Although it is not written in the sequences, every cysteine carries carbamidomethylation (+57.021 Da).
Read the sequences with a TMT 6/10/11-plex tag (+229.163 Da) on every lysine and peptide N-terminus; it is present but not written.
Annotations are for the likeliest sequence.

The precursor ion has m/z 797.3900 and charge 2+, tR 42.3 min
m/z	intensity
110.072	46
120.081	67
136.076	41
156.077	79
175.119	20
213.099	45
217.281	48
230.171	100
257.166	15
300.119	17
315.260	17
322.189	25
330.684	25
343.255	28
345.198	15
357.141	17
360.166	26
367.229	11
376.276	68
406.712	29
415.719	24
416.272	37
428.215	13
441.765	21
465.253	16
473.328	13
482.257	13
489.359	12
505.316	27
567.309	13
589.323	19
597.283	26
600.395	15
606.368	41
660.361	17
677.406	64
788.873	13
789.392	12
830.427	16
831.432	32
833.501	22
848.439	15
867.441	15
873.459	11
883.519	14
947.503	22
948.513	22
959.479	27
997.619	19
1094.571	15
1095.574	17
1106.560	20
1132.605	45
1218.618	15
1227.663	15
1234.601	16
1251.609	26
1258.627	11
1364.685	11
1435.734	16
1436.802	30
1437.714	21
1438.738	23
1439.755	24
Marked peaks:
* 156.077 = y1 +H
* 213.099 = y2 +G
* 360.166 = y3 +F
* 343.255 = b1 +L
* 589.323 = b3 +MD
* 831.432 = b5 +NQ
* 959.479 = b6 +Q
* 1106.560 = b7 +F
* 1234.601 = b8 +Q
* 315.260 = a1
* 788.873 = parent-NH3 2+
* 110.072 = H immonium
* 120.081 = F immonium
* 230.171 = whole tag
Top hit: LMDNQQFQFGH 99%
Molecular formula: C68[13C]4H105N18[15N]O20S
Calculated monoisotopic mass: 1592.7609 Da
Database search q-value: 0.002
Species: Rattus norvegicus
Precursor neutral mass: 1592.765 Da
Specificity: one end was not made by the enzyme

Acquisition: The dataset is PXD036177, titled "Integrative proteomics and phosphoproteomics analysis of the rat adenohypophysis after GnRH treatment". The sample under study is from Rattus norvegicus. Peptides were produced with trypsin as the protease. Setup: Q Exactive HF, HCD.